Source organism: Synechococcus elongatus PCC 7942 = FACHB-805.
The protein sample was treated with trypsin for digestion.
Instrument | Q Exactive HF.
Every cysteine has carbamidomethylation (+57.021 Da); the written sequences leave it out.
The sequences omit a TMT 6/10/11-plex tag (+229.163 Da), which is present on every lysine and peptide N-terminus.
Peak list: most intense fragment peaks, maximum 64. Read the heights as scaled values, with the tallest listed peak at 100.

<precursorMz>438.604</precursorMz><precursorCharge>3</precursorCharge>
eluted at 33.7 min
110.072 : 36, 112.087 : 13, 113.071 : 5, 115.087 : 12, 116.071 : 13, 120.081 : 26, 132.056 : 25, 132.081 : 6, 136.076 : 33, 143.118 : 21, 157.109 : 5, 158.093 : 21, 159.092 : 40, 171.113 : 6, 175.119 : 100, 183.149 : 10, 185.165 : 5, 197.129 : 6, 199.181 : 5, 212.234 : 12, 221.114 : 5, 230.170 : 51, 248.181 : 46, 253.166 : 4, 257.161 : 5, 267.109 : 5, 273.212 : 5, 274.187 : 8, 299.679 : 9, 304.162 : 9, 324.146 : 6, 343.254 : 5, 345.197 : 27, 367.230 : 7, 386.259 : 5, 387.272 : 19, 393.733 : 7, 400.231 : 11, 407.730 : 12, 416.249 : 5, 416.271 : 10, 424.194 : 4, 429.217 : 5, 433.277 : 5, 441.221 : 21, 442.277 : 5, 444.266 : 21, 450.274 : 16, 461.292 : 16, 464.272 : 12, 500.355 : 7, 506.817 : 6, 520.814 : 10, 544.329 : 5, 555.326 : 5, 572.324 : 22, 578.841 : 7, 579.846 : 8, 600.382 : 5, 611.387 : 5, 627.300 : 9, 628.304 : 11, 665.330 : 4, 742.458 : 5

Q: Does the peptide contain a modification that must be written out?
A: The answer is no.

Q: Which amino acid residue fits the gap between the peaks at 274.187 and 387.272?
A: Observed difference: 113.085. Matching residue: leucine or isoleucine (L/I). Residue mass: 113.084.

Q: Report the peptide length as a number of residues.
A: 8 amino acid residues.

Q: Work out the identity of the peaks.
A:
- y(1) +R, 175.119
- y(2) +V, 274.187
- y(3) +L, 387.272
- y(4) +I, 500.355
- y(6) +NQ, 742.458
- b(1) +W, 416.249
- b(4)++ +RNQ, 407.730
- b(5)++ +I, 464.272
- b(6)++ +L, 520.814
- y(1)-H2O, 157.109
- y(1)-NH3, 158.093
- y(2)-NH3, 257.161
- y(5)-NH3, 611.387
- b(2)-NH3, 555.326
- immonium R-NH3, 112.087
- immonium W, 159.092
- intact tag, 230.170

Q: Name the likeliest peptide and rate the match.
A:
1. WRNQILVR 0.99

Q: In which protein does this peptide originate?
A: Iron deficiency-induced protein A (idiA, Q31L64), residues 169 to 176.

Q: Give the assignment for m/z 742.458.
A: m/z 742.458 = y(6); the last 6 residues (NQILVR), charge 1+.

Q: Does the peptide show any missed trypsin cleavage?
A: 1 missed, following R2.

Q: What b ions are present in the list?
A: b1, b4, b5 and b6.